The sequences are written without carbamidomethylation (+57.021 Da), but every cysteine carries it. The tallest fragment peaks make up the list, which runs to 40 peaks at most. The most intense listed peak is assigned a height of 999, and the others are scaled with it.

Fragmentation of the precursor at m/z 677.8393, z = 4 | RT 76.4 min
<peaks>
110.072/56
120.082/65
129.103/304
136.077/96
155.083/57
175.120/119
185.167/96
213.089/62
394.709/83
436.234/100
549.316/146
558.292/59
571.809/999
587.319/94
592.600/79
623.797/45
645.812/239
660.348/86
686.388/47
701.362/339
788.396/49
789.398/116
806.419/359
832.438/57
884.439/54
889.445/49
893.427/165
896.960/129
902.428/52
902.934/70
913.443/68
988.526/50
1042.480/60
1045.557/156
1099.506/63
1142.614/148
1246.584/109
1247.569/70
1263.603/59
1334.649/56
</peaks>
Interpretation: RITSENPDEGFKPSSGTVQELNFR (confident, 99%)
Modifications: none
Precursor mass error: +2.9 ppm
Explained intensity: 49%
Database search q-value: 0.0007
Neutral mass: 2707.328 Da
Peptide ends: one end was not made by the enzyme
Matched peaks: immonium F (120.082) | y1 (175.120) | internal PD (213.089) | y6-H2O++ (394.709) | y3 (436.234) | y4 (549.316) | b5 (587.319) | b11++ (623.797) | y5-H2O (660.348) | b6 (701.362) | y6-H2O (788.396) | y6-NH3 (789.398) | y6 (806.419) | y16-H2O++ (889.445) | b17-H2O++ (893.427) | b17++ (902.428) | b17++ 13C (902.934) | b8 (913.443) | y8-H2O (988.526) | b9 (1042.480) | y9-H2O (1045.557) | b10 (1099.506) | b11 (1246.584)

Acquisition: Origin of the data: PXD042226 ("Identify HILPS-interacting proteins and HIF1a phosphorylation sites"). The analysed material came from Homo sapiens. Recorded for this sample: material: RNA pull-down eluate; treatment: bait: biotinylated sense HILPS RNA. The peptides result from digestion with trypsin. Spectra were recorded on Q Exactive using HCD fragmentation.